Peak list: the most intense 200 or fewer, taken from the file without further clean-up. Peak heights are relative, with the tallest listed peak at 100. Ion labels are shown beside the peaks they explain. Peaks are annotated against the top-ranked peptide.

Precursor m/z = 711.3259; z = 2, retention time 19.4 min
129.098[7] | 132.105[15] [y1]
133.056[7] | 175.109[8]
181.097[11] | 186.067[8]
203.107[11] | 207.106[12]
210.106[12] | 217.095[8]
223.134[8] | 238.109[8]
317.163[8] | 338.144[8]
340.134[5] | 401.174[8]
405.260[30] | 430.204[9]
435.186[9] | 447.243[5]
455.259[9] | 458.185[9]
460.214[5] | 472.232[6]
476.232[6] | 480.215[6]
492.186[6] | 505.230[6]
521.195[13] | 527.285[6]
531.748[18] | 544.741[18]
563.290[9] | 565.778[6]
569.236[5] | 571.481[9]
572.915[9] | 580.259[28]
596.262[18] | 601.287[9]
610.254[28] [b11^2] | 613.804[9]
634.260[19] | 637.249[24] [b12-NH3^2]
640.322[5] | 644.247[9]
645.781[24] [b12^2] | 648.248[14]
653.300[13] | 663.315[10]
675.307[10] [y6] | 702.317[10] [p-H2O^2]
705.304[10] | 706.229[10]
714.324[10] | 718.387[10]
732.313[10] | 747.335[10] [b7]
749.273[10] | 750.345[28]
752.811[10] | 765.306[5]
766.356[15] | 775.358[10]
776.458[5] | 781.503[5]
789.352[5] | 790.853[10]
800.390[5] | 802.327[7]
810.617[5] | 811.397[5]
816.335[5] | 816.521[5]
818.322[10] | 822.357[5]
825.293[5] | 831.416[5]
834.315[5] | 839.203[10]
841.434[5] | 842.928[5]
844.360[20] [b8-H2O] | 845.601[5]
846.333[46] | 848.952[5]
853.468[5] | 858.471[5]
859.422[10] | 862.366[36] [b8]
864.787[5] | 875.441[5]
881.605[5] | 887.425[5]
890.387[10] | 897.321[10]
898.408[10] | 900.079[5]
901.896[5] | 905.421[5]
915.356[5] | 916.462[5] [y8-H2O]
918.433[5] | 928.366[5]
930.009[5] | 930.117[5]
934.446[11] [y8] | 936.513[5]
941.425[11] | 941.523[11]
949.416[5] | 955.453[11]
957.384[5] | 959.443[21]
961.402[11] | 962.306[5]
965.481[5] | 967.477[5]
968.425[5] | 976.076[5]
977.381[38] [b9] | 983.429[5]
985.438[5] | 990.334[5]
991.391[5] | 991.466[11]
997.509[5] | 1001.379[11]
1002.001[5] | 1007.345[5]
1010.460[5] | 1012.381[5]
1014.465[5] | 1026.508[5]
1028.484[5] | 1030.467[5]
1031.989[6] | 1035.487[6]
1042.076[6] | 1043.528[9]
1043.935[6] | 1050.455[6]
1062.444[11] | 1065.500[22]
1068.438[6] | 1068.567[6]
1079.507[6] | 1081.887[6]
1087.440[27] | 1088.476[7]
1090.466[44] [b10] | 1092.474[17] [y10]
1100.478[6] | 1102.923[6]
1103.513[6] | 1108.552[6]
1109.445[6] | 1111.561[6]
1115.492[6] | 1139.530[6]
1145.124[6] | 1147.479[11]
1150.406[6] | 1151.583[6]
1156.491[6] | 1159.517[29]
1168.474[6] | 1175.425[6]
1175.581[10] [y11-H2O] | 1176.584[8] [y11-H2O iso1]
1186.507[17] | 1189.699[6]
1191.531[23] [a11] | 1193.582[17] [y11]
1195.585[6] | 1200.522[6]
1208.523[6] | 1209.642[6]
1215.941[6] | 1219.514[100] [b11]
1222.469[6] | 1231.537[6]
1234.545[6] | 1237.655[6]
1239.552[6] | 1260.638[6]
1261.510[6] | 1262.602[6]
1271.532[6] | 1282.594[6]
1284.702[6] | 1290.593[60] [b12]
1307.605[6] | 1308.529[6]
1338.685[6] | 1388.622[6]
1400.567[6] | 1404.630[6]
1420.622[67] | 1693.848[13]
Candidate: MPTSARCDDLEAL
Estimated confidence: 99%
Also possible: n/a
Modified residues: none; Precursor error: +3.2 ppm; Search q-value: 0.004; Protein match: Integrin beta-1 (ITGB1, P05556); Observed mass: 1420.637 Da; Stretches of unproven order: M1-P2, S4-A5, R6-C7

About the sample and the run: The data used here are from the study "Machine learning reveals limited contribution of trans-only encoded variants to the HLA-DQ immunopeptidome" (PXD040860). Sample species: Homo sapiens. The samples were not digested with a protease. Note that the instrument was TripleTOF 5600.